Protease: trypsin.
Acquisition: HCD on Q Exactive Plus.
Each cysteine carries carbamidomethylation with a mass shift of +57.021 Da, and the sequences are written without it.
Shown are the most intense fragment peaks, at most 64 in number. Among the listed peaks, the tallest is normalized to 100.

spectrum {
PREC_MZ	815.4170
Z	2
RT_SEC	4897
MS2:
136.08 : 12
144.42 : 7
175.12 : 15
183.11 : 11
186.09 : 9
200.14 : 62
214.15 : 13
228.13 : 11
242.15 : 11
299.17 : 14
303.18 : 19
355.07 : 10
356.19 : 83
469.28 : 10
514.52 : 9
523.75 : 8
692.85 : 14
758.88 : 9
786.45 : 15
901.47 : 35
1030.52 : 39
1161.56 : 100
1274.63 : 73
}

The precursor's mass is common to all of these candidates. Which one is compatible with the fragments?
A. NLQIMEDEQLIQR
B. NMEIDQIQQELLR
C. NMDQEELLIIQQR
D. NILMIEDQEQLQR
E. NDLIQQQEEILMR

NLQIMEDEQLIQR, listed as A.

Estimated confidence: confident, 99%
Peak identities:
175.12	y1
303.18	y2
786.45	y6
901.47	y7
1030.52	y8
1161.56	y9
228.13	b2
356.19	b3
469.28	b4
692.85	y11-H2O²⁺
200.14	a2
214.15	int(LQ-CO)
242.15	int(LQ)